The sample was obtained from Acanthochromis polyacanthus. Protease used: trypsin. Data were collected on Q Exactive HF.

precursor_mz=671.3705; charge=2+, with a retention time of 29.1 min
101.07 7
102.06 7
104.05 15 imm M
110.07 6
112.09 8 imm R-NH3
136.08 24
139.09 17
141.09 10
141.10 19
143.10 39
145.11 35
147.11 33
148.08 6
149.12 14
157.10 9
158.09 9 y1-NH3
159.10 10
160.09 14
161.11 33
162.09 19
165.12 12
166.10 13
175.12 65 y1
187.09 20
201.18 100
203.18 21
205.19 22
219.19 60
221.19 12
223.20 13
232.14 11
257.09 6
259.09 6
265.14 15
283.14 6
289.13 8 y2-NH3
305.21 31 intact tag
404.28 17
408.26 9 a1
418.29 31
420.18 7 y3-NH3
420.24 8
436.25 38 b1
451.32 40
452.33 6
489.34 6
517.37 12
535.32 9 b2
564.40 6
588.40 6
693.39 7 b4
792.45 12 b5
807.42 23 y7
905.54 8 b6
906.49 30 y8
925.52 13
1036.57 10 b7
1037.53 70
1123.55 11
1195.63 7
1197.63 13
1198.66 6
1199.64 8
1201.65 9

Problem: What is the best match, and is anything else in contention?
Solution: (+304.21)-MVGTVIMMR
ID confidence: firm

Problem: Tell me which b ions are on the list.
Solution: b1, b2, b4, b5, b6 and b7.

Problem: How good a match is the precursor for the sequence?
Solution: The mass error is -1.5 ppm, as the calculated m/z is 671.3715.